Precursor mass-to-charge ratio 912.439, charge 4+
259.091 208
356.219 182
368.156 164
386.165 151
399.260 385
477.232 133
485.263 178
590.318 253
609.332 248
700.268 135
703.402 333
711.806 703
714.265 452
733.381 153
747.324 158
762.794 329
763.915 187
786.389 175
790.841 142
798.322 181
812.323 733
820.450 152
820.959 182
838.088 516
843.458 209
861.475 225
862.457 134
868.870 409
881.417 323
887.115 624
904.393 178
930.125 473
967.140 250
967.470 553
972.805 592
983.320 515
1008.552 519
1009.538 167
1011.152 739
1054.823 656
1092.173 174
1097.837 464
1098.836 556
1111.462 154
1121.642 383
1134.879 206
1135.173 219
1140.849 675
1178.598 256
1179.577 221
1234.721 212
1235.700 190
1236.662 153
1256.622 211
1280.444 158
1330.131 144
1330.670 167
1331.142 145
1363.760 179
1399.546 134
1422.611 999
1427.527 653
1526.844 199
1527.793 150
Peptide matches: {"LLEEMDQEFGVSTLVEEEFEQRRQDLYSAR": "90%"}
Modifications: none | Elemental formula: C157H244N42O56S | Calculated mass: 3645.7257 Da | Explained intensity: 29% | Bond coverage: 10 of 29 | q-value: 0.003 | Order taken from the database: G10-V11, S12-D25, L26-R30
Fragment ions: 356.22 b3; 485.26 b4; 609.33 y5; 838.09 y21^3; 887.12 y22^3; 930.13 y23^3; 972.81 y24^3; 1011.15 y25^3; 1054.82 y26^3; 1097.84 y27^3; 1140.85 y28^3; 1178.60 y19^2; 1256.62 y21^2
Further peaks fit a co-eluting peptide: IAIYELLFKEGVMVAK, 2+, precursor 912.52. Ions: 590.32 b5; 703.40 b6; 1008.55 y9; 1121.64 y10; 1234.72 y11; 1363.76 y12

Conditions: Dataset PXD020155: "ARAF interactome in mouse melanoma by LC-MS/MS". The sample analysed here came from Mus musculus. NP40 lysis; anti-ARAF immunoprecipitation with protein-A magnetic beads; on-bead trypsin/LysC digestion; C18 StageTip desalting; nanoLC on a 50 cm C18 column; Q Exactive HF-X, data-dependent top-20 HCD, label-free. Sample details: strain: NRAS-mutated mouse melanoma cells; material: cultured melanoma cells; medium: HAM F-12 with 10% fetal bovine serum; extract: anti-ARAF immunoprecipitation, on-bead tryptic digest. The peptides come from proteins digested with trypsin. Setup: Q Exactive HF-X, HCD.